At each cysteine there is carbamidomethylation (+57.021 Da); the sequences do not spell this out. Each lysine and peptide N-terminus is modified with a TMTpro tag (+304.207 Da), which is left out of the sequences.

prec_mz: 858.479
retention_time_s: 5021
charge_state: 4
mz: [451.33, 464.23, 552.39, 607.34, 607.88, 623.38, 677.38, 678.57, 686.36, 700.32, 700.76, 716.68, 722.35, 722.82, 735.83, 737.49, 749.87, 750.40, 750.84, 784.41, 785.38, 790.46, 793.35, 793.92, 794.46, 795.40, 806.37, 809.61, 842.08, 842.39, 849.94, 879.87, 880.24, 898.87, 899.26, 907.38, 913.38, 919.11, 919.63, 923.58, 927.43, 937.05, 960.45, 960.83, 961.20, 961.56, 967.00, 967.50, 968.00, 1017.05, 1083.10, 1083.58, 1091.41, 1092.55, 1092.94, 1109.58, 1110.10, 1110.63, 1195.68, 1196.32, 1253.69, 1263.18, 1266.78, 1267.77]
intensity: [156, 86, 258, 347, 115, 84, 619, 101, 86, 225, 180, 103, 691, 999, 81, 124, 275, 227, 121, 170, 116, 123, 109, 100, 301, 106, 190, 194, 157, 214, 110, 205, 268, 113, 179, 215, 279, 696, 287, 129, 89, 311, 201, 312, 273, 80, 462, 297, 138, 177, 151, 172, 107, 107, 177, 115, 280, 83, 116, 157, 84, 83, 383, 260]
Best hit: TVGDIHNGDWVSFKPYVLGNATK - very strong
Mods: only the fixed ones | Molecular formula: C139[13C]21H247N33[15N]6O43 | Bond coverage: 13 of 22 | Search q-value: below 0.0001 | Taxon: Streptomyces formicae | Measured neutral mass: 3429.887 Da | Residues the ladder does not order: T1-D4, N7-D9, F13-K14, P15-L18
Fragment ions: b14³⁺ = 722.82, y19³⁺ = 919.11, b4 = 677.38, y12²⁺ = 967.00, y9 = 1266.78, b9²⁺ = 607.34, b21³⁺ = 960.83, b20³⁺ = 937.05, y5 = 794.46, b11²⁺ = 749.87, y9 13C = 1267.77, y2 = 552.39, b10²⁺ = 700.32, b14²⁺ = 1083.58, b12-H2O²⁺ = 784.41, y1 = 451.33, y11²⁺ = 923.58, y4 = 737.49, b5 = 790.46, y16²⁺ or b9-H2O = 1195.68, y14²⁺ = 1109.58, b12²⁺ = 793.35, y5 13C = 795.40, b4 13C = 678.57, b6 = 927.43, b6²⁺ = 464.23, b17-H2O²⁺ = 1253.69, y3 = 623.38

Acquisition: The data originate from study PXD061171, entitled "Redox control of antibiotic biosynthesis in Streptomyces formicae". The sample originates from Streptomyces formicae. Sample details: material: whole-cell biomass; medium: SFM agar; time: 5 days growth. Digest: trypsin. Which instrument and fragmentation? Orbitrap Eclipse and CID. Fragments were measured at unit resolution, so match them within 0.5 m/z.